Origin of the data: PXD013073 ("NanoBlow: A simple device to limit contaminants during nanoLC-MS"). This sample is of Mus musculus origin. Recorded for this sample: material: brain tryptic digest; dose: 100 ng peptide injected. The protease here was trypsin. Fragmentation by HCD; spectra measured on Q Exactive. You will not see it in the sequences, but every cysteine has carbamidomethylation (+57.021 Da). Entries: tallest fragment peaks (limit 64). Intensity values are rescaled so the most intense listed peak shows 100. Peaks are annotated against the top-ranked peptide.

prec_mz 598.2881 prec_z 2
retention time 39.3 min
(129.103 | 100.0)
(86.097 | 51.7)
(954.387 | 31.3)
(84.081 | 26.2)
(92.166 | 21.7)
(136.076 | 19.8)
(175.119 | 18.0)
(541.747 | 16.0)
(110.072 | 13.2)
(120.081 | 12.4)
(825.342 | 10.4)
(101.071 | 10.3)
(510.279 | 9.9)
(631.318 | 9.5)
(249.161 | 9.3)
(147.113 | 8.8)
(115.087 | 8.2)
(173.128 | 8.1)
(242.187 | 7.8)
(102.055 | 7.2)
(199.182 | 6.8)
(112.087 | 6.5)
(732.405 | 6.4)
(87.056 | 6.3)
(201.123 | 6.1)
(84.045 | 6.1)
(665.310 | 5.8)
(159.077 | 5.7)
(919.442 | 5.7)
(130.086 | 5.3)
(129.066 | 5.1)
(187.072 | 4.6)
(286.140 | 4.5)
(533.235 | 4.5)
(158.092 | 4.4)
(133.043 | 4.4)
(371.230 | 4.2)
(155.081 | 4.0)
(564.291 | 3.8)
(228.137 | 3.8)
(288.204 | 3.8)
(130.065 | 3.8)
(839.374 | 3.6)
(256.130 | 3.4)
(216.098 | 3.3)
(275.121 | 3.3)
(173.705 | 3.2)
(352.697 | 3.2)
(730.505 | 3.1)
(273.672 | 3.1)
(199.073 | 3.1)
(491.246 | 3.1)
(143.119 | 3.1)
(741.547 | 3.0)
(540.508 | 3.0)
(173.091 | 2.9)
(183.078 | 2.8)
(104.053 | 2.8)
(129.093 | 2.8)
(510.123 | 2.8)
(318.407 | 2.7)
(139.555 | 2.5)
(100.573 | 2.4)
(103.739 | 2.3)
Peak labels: y1 at 175.119 | y2 at 288.204 | y5 at 665.310 | y6 at 825.342 | y7 at 954.387 | y8^2 at 541.747 | b2 at 242.187 | b3 at 371.230 | y1-NH3 at 158.092 | y8-NH3^2 at 533.235 | imm. E-H2O at 84.045 | imm. K-NH3 at 84.081 | imm. L/I at 86.097 | imm. E at 102.055 | imm. M at 104.053 | imm. R-NH3 at 112.087 | imm. C(cam) at 133.043
Rank 1: LKECMDMLR (confidence 99%)
Chemical formula: C48H86N14O15S3
Error: +4.8 ppm
Share of listed intensity explained: 37%
Bond coverage: 6 of 8
Protein match: Glutaminase kidney isoform, mitochondrial (Gls, D3Z7P3)
Order not shown by the fragments: M5-M7